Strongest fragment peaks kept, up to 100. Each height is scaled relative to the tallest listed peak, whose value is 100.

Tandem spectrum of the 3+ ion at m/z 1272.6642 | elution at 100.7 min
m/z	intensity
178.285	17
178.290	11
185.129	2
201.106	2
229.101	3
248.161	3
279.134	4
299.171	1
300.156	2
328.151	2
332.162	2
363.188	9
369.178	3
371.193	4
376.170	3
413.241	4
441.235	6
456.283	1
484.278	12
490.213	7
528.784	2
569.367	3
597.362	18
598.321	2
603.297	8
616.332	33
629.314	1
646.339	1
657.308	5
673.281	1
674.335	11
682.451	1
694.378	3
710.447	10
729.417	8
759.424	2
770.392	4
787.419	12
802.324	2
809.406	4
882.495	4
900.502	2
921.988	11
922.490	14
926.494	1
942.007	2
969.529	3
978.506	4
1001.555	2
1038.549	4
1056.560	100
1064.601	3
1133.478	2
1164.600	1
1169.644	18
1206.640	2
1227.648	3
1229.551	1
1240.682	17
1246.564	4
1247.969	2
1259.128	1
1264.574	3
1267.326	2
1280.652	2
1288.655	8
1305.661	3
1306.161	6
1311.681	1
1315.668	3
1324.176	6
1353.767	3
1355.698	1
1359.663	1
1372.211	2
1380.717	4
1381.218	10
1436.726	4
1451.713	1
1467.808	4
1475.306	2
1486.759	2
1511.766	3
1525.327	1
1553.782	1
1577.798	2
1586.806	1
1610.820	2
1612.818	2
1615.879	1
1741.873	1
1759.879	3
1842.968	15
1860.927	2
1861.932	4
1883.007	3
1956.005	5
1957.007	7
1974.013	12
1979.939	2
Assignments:
248.161: y2 +TK
363.188: y3 +D
616.332: y6 +PGV
729.417: y7 +L
1056.560: y10 +PTE
528.784: y10^2
1169.644: y11 +I
1240.682: y12 +A
1353.767: y13 +L
1467.808: y14 +N
1842.968: y17 +PMF
921.988: y17^2
1553.782: y29^2
185.129: b2 +AI
413.241: b4 +ID
484.278: b5 +A
597.362: b6 +I
710.447: b7 +L
882.495: b9 +N[Deamidated]G
969.529: b10 +S
1311.681: b13 +LDN
1511.766: b15 +AE
1612.818: b16 +T
1759.879: b17 +F
1860.927: b18 +T
1974.013: b19 +L
598.321: y6-18
300.156: y6-17^2
1038.549: y10-18
1064.601: b11-18
1741.873: b17-18
1956.005: b19-18
456.283: a5
569.367: a6
682.451: a7
201.106: internal PM-28
229.101: internal PM
299.171: internal NLA
328.151: internal PTE
369.178: internal PGVD
376.170: internal PMF
441.235: internal IPTE
490.213: internal PMFN
603.297: internal PMFNL
674.335: internal PMFNLA
922.490: y17^2+i
1861.932: b18+i
1957.007: b19-18+i
Likeliest peptide: AIIDAILN[Deamidated]GSLDNAETFTLPMFNLAIPTELPGVDTK
Match confidence: 0.95
Mods: deamidation on N8; Theoretical neutral mass: 3814.9591 Da; Share of listed intensity explained: 69%; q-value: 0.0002; From protein: Phosphoenolpyruvate carboxykinase (ATP) (pckA, Q8X733); Protein positions: 457-492; Species: Escherichia coli; Observed mass: 3814.971 Da

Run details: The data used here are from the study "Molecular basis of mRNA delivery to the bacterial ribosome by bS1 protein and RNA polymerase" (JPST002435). The sample originates from Escherichia coli. Whole-cell cross-linking of E. coli, RpoB pull-down, digestion, peptide size-exclusion chromatography fractionation; LC-MS/MS on Orbitrap Fusion Lumos. Sample conditions: fraction: peptide SEC fraction 5. Peptides were generated by digestion with trypsin. Instrument: Orbitrap Fusion Lumos (fragmentation by HCD).